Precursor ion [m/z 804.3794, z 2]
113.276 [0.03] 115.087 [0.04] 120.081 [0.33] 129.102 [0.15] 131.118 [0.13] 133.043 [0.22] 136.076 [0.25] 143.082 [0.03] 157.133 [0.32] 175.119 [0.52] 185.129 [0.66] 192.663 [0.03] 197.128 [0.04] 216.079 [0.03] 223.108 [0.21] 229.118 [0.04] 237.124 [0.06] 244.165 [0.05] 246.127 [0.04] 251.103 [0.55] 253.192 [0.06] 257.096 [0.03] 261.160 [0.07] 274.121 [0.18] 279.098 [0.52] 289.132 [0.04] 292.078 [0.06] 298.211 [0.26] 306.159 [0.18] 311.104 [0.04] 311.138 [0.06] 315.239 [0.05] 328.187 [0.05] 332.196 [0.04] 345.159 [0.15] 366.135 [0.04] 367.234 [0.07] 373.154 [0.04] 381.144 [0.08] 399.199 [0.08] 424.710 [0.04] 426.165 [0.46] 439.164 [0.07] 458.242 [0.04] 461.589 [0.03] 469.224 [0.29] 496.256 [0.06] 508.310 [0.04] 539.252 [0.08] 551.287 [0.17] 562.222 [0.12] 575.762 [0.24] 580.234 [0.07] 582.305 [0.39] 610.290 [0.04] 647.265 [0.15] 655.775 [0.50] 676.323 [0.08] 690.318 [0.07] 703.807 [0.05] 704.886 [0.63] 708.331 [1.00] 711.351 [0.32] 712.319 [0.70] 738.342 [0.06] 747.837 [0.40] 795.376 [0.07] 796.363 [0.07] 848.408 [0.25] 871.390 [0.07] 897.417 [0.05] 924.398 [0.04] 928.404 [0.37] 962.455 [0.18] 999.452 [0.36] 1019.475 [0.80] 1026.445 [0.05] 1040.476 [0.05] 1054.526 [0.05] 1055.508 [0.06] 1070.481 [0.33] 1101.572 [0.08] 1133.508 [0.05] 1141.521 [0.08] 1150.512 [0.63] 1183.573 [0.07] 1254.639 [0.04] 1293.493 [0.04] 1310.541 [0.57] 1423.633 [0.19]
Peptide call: LALC(cam)MGNHELYMR
P(correct): 0.99
Modified residues: carbamidomethylation on C4
Mass error: +1.5 ppm
Share of listed intensity explained: 53%
Cleavages seen: 12 of 12
From protein: FERM domain-containing protein (NEMVEDRAFT_v1g247943, A7SXF9)
Organism: Nematostella vectensis
Measured neutral mass: 1606.744 Da
Order not fixed by the main ion series: none
Matched peaks: 133.043: immonium C(cam); 136.076: immonium Y; 157.133: a2; 175.119: y1; 185.129: b2; 246.127: int LC(cam)-CO; 274.121: int LC(cam); 289.132: y2-NH3; 292.078: int C(cam)M; 298.211: b3; 306.159: y2; 345.159: int ALC(cam); 424.710: y6(2+); 458.242: b4; 469.224: y3; 575.762: y9(2+); 582.305: y4; 647.265: y10-NH3(2+); 655.775: y10(2+); 703.807: y11-NH3(2+); 711.351: y5; 712.319: y11(2+); 747.837: y12(2+); 795.376: precursor-H2O(2+); 848.408: y6; 897.417: b8; 962.455: y7; 1019.475: y8; 1026.445: b9; 1150.512: y9; 1310.541: y10; 1423.633: y11

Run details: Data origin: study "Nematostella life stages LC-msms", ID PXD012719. The material is from Nematostella vectensis. Enzyme: trypsin. These are HCD spectra acquired on Q Exactive.